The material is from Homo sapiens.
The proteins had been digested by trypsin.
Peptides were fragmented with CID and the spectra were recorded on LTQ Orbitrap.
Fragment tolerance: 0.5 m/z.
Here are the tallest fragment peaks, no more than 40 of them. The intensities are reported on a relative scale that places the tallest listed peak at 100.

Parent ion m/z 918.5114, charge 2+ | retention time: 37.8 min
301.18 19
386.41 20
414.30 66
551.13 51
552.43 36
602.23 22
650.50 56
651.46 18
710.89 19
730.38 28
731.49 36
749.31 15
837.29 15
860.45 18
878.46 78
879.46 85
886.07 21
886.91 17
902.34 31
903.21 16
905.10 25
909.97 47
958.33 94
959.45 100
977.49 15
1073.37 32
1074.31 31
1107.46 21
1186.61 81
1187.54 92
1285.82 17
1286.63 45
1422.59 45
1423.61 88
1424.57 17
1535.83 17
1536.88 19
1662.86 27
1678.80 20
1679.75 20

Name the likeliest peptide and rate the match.
1. (tmt)-AIHVLDVEQGQLER | firm, 99%

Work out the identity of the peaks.
301.18 is b(1), 386.41 is a(2), 414.30 is b(2), 551.13 is b(3), 602.23 is y(5), 650.50 is b(4), 651.46 is b(4) isotope, 730.38 is y(6), 860.45 is b(6)-H2O, 878.46 is b(6), 958.33 is y(8), 959.45 is b(7)-H2O, 977.49 is b(7), 1073.37 is y(9), 1186.61 is y(10), 1285.82 is y(11), 1422.59 is y(12), 1535.83 is y(13), 1536.88 is y(13) isotope

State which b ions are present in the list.
b1, b2, b3, b4, b6 and b7.